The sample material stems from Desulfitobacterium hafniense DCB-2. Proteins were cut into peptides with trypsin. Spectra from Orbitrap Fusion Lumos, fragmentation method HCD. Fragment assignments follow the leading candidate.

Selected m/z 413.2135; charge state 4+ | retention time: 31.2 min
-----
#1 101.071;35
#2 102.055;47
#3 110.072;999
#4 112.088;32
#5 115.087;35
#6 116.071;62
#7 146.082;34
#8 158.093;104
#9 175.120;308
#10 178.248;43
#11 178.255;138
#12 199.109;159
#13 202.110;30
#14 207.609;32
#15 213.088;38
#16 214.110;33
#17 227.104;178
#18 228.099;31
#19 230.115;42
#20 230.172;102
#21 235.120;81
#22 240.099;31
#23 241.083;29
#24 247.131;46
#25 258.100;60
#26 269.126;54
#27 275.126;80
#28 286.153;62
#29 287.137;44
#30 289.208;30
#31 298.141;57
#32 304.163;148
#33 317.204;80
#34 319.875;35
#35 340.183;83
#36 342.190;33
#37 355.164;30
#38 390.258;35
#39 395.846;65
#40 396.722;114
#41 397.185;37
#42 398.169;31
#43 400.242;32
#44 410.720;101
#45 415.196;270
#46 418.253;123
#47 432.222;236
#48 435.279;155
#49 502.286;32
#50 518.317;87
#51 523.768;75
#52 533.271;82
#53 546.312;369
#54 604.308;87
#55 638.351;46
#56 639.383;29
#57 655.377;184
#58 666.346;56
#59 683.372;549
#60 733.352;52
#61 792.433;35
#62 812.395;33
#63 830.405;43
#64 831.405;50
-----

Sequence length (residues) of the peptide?
Peptide length = 12 residues.

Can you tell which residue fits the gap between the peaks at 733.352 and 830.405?
A difference of 97.053 is observed; it matches proline (P), residue mass 97.053.

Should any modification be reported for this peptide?
Yes - a TMT 6/10/11-plex tag on the N-terminus.

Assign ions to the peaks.
ion	m/z
imm Q	101.07
imm E	102.06
imm H	110.07
imm R-17	112.09
y1-17	158.09
y1	175.12
internal-PE-28	199.11
y3-18^2	207.61
internal-PE	227.10
internal-TQ	230.12
tag ion	230.17
internal-HP	235.12
internal-HH-28	247.13
internal-HH	275.13
y2-18	286.15
y2-17	287.14
a1	289.21
internal-PEA	298.14
y2	304.16
b1	317.20
b4^2	342.19
a2	390.26
b2-18	400.24
b5^2	410.72
y3-17	415.20
b2	418.25
y3	432.22
a3	518.32
b7^2	523.77
y4	533.27
b3	546.31
y5	604.31
a4	655.38
b4-17	666.35
b4	683.37
y6	733.35
y7-18	812.40
y7	830.41

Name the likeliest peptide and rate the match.
[TMT6plex]-STQHHPEATQER (0.99)

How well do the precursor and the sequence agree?
Expected m/z 413.2103; deviation +7.8 ppm.

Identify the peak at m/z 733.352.
The ion at m/z 733.352 is y6, corresponding to the last 6 residues (EATQER), charge 1+.